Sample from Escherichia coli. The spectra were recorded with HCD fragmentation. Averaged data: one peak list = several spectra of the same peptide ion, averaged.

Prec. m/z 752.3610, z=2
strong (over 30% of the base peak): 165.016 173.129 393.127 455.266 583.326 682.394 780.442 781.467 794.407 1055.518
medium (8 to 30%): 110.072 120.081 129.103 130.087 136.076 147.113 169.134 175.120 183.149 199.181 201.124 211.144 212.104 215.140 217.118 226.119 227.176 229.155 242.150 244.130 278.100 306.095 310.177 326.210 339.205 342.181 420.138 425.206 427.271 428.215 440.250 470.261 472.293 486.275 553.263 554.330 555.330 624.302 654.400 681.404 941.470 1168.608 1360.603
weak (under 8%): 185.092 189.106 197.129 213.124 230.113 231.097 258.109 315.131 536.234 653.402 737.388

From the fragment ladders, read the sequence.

Given a precursor m/z of 752.3610 and a charge of 2+, the neutral mass equals 1502.707 Da.

Stepping through the y ions from the C-terminus, beginning from water plus a proton (19.018):
y1 147.113: +128.095 = K
y2 310.177: +163.064 = Y
y3 425.206: +115.029 = D
y4 553.263: +128.057 = Q
y5 624.302: +71.039 = A
y6 737.388: +113.086 = L/I
y7 794.407: +57.019 = G
y8 941.470: +147.063 = F
y9 1055.518: +114.048 = N
y10 1168.608: +113.090 = L/I
Between the last y ion and the whole peptide (MH+): 335.11 = a stretch of undetermined residues

What the steps support is [335.11]LNFGLAQDYK; they leave the rest open. L is written for L/I.

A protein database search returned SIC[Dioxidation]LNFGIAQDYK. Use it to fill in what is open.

SIC[Dioxidation] accounts for the 335.11 gap (calc. 335.115).
Calculated mass 1502.708 Da; observed 1502.707 Da.

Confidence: 99%
Assignments:
y_1 147.113
y_2 310.177
y_3 425.206
y_4 553.263
y_5 624.302
y_6 737.388
y_7 794.407
y_8 941.470
y_9 1055.518
y_10 1168.608
b_2 201.124
y_1-H2O 129.103
y_1-NH3 130.087
y_4-NH3 536.234
a_2 173.129
internal-GIA 242.150
internal-AQD 315.131
internal-IAQD 428.215
imm. F 120.081
imm. Y 136.076